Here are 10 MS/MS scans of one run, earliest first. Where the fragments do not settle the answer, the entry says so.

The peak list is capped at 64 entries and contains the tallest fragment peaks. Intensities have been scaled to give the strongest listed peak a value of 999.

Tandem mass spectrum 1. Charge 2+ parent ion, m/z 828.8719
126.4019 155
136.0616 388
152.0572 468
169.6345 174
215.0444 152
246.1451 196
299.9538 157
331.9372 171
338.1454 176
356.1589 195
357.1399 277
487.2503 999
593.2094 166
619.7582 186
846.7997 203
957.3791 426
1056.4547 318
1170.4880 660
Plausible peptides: {"KPDDDEEGAVNPGSNL": "90%"}
Modified residues: none
Calculated mass: 1655.7275 Da
Error: +1.1 ppm
Neutral mass: 1655.729 Da
Interpreted peaks:
246.1451 y2
356.1589 int. NPGS
487.2503 y5
957.3791 b9
1056.4547 b10
1170.4880 b11

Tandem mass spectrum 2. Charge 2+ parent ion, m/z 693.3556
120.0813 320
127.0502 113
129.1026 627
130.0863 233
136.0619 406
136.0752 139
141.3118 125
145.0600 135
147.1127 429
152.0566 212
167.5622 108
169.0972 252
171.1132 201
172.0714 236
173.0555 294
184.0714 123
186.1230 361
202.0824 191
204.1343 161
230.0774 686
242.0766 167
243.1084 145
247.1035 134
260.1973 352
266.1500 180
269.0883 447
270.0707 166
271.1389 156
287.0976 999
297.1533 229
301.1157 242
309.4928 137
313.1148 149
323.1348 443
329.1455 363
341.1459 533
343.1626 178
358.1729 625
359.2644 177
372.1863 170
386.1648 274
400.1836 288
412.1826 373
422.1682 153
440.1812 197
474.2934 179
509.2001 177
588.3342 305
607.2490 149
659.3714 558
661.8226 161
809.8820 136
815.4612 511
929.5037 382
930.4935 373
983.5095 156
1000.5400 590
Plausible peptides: {"GN(deam)NVANGVANDVLK": "80%", "GNN(deam)VANGVANDVLK": "20%"}
Localization is not certain.
Neutral mass: 1384.697 Da
Interpreted peaks (best match):
129.1026 y1-H2O
130.0863 y1-NH3
145.0600 a2
147.1127 y1
173.0555 b2
243.1084 int. ANG
260.1973 y2
269.0883 b3-H2O
270.0707 b3-NH3
271.1389 int. NGV
287.0976 b3
301.1157 int. AND
329.1455 int. N(deam)NV
358.1729 a4
359.2644 y3
386.1648 b4
400.1836 int. N(deam)NVA
440.1812 b5-NH3
474.2934 y4
588.3342 y5
659.3714 y6
815.4612 y8
929.5037 y9
983.5095 y10-NH3
1000.5400 y10

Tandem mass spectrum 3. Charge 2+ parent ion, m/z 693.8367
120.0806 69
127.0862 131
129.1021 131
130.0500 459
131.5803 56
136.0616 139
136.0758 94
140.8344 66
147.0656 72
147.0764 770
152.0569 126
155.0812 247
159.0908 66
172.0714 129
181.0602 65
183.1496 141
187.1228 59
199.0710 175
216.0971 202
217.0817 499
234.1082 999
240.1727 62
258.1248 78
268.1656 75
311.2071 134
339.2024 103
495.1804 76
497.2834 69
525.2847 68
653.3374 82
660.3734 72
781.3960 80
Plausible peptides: {"GPIAWQQGDTVSQ": "99%"}
Modified residues: none
Calculated mass: 1385.6575 Da
Error: +0.9 ppm
Neutral mass: 1385.659 Da
Interpreted peaks:
127.0862 a2
130.0500 y1-NH3
147.0764 y1
155.0812 b2
159.0908 W immonium
216.0971 y2-H2O
217.0817 y2-NH3
234.1082 y2
240.1727 a3
258.1248 int. AW
268.1656 b3
311.2071 a4
339.2024 b4
497.2834 a5
525.2847 b5
653.3374 b6
781.3960 b7

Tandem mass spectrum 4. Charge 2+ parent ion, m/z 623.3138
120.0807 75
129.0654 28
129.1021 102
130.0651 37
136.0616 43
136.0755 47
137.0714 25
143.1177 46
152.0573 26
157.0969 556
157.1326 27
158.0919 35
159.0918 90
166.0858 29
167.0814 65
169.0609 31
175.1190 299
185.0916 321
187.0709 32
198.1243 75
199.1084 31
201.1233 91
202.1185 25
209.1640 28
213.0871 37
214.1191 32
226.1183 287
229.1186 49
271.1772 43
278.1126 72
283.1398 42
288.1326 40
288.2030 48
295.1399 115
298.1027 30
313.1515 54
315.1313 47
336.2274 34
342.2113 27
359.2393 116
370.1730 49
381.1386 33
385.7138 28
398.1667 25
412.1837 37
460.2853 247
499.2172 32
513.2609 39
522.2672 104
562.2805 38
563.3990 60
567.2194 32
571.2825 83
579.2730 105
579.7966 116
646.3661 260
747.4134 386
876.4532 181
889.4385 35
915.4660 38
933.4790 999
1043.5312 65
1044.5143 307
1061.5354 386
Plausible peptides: {"SPQGETWTAIR": "99%"}
Modified residues: none
Calculated mass: 1244.6149 Da
Error: -1.5 ppm
Neutral mass: 1244.613 Da
Interpreted peaks:
157.0969 a2
158.0919 y1-NH3
159.0918 W immonium
167.0814 b2-H2O
169.0609 int. GE-H2O
175.1190 y1
185.0916 b2
187.0709 int. GE
198.1243 int. PQ-CO
226.1183 int. PQ
271.1772 y2-NH3
283.1398 int. PQG
288.1326 int. TW
288.2030 y2
295.1399 b3-H2O
313.1515 b3
315.1313 int. QGE
342.2113 y3-NH3
359.2393 y3
370.1730 b4
412.1837 int. PQGE
460.2853 y4
499.2172 b5
522.2672 y9-H2O(2+)
571.2825 y10-NH3(2+)
579.7966 y10(2+)
646.3661 y5
747.4134 y6
876.4532 y7
915.4660 y8-H2O
933.4790 y8
1043.5312 y9-H2O
1044.5143 y9-NH3
1061.5354 y9

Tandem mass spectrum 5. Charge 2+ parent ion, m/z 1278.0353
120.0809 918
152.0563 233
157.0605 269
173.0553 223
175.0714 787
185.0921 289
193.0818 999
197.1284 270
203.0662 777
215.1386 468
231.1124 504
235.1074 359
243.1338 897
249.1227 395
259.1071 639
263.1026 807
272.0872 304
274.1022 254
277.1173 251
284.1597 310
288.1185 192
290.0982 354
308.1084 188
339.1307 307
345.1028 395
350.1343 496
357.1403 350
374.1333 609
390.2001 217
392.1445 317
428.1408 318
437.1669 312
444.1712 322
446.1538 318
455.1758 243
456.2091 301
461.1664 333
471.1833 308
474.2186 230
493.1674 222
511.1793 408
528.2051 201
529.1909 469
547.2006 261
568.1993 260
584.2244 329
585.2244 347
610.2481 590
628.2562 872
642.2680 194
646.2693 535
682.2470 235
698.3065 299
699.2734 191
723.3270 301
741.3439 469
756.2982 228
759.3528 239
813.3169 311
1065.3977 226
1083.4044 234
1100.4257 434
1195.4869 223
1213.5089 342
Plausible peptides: {"GDGDTTVIGGPSGNDGGNSAEIEFDSS": "90%"}
Modified residues: none
Calculated mass: 2554.0579 Da
Error: -0.7 ppm
Neutral mass: 2554.056 Da
Interpreted peaks:
120.0809 F immonium
173.0553 b2
175.0714 y2-H2O
193.0818 y2
274.1022 int. GDT
288.1185 int. SAE
290.0982 y3-H2O
308.1084 y3
345.1028 b4
350.1343 int. FDS
374.1333 int. SGND
390.2001 int. IEF
392.1445 int. EFD
428.1408 b5-H2O
437.1669 y4-H2O
446.1538 b5
455.1758 y4
471.1833 int. PSGND
528.2051 int. PSGNDG
529.1909 b6-H2O
547.2006 b6
584.2244 y5
628.2562 b7-H2O
646.2693 b7
741.3439 b8-H2O
759.3528 b8
1195.4869 y12-NH3

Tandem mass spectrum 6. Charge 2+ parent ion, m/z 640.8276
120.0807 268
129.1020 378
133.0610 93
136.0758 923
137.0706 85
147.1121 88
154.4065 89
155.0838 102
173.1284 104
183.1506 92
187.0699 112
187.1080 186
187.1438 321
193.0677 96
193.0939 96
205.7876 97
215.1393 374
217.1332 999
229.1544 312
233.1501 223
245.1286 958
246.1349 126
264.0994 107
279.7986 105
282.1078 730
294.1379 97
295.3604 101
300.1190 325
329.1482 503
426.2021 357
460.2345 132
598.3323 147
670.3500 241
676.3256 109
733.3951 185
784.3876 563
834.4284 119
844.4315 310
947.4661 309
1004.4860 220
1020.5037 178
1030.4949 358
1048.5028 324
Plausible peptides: {"ADLRVDGGYTLT": "85%"}
Modified residues: none
Calculated mass: 1279.6408 Da
Error: -0.1 ppm
Neutral mass: 1279.641 Da
Interpreted peaks:
136.0758 Y immonium
187.0699 b2
215.1393 y2-H2O
233.1501 y2
670.3500 b6
784.3876 b8
947.4661 b9
1020.5037 a10
1030.4949 b10-H2O
1048.5028 b10

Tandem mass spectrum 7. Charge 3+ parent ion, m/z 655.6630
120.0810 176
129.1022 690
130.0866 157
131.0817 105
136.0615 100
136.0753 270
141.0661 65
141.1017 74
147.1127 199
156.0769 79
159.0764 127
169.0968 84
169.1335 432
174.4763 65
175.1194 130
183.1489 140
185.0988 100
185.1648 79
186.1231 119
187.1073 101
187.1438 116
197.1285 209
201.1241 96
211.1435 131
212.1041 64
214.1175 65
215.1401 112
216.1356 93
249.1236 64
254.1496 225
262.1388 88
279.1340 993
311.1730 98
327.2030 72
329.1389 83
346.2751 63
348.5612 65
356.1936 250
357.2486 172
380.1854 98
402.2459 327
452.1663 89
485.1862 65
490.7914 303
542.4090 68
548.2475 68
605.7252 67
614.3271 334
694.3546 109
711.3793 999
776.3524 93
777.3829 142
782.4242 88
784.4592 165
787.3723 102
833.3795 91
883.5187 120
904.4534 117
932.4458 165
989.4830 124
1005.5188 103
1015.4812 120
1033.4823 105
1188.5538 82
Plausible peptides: {"GTLTFEKSTM(ox)AAPPDNLR": "90%"}
Modified residues: oxidation on M10
Calculated mass: 1963.9673 Da
Error: -0.1 ppm
Neutral mass: 1963.967 Da
Interpreted peaks:
120.0810 F immonium
131.0817 a2
141.0661 b2-H2O
159.0764 b2
175.1194 y1
254.1496 b3-H2O
356.1936 y6(2+)
402.2459 y3
614.3271 y5
694.3546 y6-NH3
711.3793 y6
782.4242 y7

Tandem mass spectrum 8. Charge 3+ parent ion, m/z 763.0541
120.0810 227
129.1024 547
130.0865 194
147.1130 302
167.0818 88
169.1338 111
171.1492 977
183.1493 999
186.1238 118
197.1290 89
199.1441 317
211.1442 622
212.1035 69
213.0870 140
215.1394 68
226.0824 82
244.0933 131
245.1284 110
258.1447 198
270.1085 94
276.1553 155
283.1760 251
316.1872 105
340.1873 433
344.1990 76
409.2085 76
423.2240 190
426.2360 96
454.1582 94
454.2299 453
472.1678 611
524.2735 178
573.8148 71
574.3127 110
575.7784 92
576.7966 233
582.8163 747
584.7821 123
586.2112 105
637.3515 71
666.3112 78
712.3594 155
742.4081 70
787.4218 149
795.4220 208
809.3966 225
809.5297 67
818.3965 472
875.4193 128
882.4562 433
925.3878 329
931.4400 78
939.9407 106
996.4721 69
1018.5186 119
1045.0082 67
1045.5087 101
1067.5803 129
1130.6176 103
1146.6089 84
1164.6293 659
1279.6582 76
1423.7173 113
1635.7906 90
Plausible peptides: {"VVPLENPDGSDPGKSGTLTFEK": "99%"}
Modified residues: none
Calculated mass: 2286.1380 Da
Error: +1.1 ppm
Neutral mass: 2286.140 Da
Interpreted peaks:
120.0810 F immonium
129.1024 y1-H2O
130.0865 y1-NH3
147.1130 y1
169.1338 int. VP-CO
171.1492 a2
183.1493 int. PL-CO
186.1238 int. GK
197.1290 int. VP
199.1441 b2
211.1442 int. PL
212.1035 int. NP
213.0870 int. PD
215.1394 int. TL
226.0824 int. EN-H2O
244.0933 int. EN
258.1447 y2-H2O
270.1085 int. PDG
276.1553 y2
283.1760 int. PGK
316.1872 int. TLT
340.1873 int. PLE
423.2240 y3
454.2299 int. PLEN
472.1678 int. PDGSD
524.2735 y4
573.8148 y11-H2O(2+)
582.8163 y11(2+)
637.3515 y5
666.3112 int. PLENPD
712.3594 y14(2+)
795.4220 y7
809.3966 y16-H2O(2+)
818.3965 y16(2+)
875.4193 y17(2+)
882.4562 y8
939.9407 y18(2+)
996.4721 y19(2+)
1045.0082 y20(2+)
1045.5087 y20(2+) isotope
1067.5803 y10
1146.6089 y11-H2O
1164.6293 y11
1279.6582 y12
1423.7173 y14
1635.7906 y16

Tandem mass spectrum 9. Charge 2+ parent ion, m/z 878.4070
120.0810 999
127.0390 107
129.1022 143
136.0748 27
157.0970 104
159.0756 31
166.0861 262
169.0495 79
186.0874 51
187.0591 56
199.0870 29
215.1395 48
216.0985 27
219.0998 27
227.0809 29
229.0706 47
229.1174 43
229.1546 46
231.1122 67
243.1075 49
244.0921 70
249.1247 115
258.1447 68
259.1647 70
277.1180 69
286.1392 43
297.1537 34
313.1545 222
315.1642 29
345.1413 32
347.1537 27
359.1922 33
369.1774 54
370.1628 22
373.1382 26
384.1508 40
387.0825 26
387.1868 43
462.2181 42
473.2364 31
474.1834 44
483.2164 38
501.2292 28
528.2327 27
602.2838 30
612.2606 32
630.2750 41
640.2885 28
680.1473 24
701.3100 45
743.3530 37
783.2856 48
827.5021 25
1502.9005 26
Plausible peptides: {"GVTGGEEIANETGVEFF": "99%"}
Modified residues: none
Calculated mass: 1754.7999 Da
Error: -0.3 ppm
Neutral mass: 1754.799 Da
Interpreted peaks:
120.0810 F immonium
129.1022 a2
157.0970 b2
159.0756 int. TG
166.0861 y1
186.0874 int. AN
216.0985 int. TGG
229.1174 int. VE
244.0921 int. NE
249.1247 int. EF-CO
258.1447 b3
277.1180 int. EF
286.1392 int. GVE
297.1537 b4-H2O
313.1545 y2
315.1642 b4
345.1413 int. NET
387.1868 int. ETGV
473.2364 a6
483.2164 b6-H2O
501.2292 b6
612.2606 b7-H2O
630.2750 b7
743.3530 b8

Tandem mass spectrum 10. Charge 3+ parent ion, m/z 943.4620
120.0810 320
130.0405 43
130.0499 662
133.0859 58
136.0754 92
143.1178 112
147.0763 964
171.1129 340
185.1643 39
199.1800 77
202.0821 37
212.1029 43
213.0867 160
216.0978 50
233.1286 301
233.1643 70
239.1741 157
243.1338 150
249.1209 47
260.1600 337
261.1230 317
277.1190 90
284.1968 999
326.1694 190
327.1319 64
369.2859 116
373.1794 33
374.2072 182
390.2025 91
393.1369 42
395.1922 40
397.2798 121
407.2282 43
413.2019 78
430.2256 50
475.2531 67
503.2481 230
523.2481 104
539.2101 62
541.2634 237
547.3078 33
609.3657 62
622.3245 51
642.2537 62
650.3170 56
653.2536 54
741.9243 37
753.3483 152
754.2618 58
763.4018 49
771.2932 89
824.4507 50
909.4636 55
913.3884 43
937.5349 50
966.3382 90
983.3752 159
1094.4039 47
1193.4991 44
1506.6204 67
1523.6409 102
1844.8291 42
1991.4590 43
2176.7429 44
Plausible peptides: {"GLLIPDLSQPDPNDNSNEPYLEFLQ": "90%"}
Modified residues: none
Calculated mass: 2827.3552 Da
Error: +3.2 ppm
Neutral mass: 2827.364 Da
Interpreted peaks:
120.0810 F immonium
130.0499 y1-NH3
136.0754 Y immonium
143.1178 a2
147.0763 y1
171.1129 b2
202.0821 int. NS
212.1029 int. PN
213.0867 int. PD
216.0978 int. SQ
233.1286 int. PY-CO
243.1338 y2-NH3
249.1209 int. EF-CO
260.1600 y2
261.1230 int. PY
277.1190 int. EF
284.1968 b3
326.1694 int. IPD
327.1319 int. DPN
369.2859 a4
374.2072 int. PYL
390.2025 y3-NH3
397.2798 b4
407.2282 y3
413.2019 int. PDLS
503.2481 int. EPYL
539.2101 int. PDPND
541.2634 int. PDLSQ
609.3657 b6
650.3170 int. PYLEF
653.2536 int. PDPNDN
763.4018 int. PYLEFL
909.4636 y7
937.5349 b9

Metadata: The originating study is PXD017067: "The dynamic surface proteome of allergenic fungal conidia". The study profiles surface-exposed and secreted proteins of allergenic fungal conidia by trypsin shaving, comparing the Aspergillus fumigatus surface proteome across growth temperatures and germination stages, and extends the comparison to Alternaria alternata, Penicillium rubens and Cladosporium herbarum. Peptides were generated by digestion with trypsin. Measurements were performed with Q Exactive as the instrument.